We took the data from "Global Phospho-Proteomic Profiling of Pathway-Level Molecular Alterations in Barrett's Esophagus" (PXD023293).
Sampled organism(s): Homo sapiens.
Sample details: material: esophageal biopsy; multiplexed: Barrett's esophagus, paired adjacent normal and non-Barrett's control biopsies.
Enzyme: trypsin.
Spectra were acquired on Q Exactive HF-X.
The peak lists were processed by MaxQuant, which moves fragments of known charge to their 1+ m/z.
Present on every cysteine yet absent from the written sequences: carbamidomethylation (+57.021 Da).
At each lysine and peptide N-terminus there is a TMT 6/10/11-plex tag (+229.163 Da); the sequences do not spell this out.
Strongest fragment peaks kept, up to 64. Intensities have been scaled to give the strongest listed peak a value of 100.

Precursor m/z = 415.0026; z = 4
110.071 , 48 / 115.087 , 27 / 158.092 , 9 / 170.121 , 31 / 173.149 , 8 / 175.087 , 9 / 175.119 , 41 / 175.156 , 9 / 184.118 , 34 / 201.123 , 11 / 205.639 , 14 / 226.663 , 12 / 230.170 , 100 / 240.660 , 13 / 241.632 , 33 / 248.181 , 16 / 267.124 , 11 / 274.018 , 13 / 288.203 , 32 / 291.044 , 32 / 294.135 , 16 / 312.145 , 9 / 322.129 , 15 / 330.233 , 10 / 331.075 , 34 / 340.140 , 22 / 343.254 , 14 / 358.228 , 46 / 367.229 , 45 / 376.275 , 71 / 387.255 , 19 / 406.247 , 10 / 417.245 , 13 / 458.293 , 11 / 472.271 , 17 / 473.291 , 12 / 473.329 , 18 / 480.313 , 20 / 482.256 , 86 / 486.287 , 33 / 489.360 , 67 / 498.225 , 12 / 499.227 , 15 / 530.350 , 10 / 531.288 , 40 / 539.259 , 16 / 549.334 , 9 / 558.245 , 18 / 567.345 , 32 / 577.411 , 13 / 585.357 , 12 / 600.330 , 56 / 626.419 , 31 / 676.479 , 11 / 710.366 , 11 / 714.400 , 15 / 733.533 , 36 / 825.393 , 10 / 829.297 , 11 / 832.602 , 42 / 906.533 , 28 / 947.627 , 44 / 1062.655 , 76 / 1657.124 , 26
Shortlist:
- HDIDDVKK (confident, 99%)
Calculated mass: 1655.9815 Da
Mass error: -0.1 ppm
Bond coverage: 7 of 7
Taxon: Homo sapiens
Neutral mass: 1655.981 Da
Peak assignments: 376.275 (y1 +K); 733.533 (y2 +K); 832.602 (y3 +V); 947.627 (y4 +D); 1062.655 (y5 +D); 367.229 (b1 +H); 184.118 (b1++); 482.256 (b2 +D); 241.632 (b2++); 710.366 (b4 +ID); 825.393 (b5 +D); 567.345 (a3); 110.071 (imm. H); 230.170 (whole tag)